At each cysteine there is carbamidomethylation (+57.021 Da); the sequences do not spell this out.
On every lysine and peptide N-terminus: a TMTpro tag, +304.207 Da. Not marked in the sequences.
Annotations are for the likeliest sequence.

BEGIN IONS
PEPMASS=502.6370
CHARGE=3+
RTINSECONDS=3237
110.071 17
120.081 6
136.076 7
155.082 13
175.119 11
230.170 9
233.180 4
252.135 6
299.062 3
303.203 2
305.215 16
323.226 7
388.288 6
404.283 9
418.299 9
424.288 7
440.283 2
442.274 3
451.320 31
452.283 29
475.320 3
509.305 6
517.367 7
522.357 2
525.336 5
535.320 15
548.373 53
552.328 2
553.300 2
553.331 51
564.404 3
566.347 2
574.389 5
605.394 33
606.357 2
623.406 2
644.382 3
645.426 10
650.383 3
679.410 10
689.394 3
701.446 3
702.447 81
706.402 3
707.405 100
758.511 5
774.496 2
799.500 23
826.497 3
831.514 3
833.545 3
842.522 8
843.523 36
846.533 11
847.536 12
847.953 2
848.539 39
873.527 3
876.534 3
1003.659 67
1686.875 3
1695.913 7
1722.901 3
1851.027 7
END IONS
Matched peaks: y1 451.320; y2 548.373; y3 605.394; y3^2 303.203; y4 702.447; y5 799.500; b1 452.283; b2 553.331; b3 650.383; b4 707.405; b2-H2O 535.320; b4-H2O 689.394; a1 424.288; a2 525.336; a4 679.410; internal PG 155.082; internal PGP 252.135; imm F 120.081; tag ion 305.215
Proposed sequence: FTPGPPGPK (prob. 99%)
Monoisotopic mass: 1504.8899 Da
Error: -0.5 ppm
Explained intensity: 57%

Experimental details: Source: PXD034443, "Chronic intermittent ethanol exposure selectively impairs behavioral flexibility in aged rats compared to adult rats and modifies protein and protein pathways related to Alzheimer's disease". The specimen is from Rattus norvegicus. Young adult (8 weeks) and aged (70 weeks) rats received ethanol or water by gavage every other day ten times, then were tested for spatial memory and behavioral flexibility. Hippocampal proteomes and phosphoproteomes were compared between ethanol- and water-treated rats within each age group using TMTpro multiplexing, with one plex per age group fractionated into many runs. Peptides were generated by digestion with trypsin. These spectra were measured on Q Exactive HF.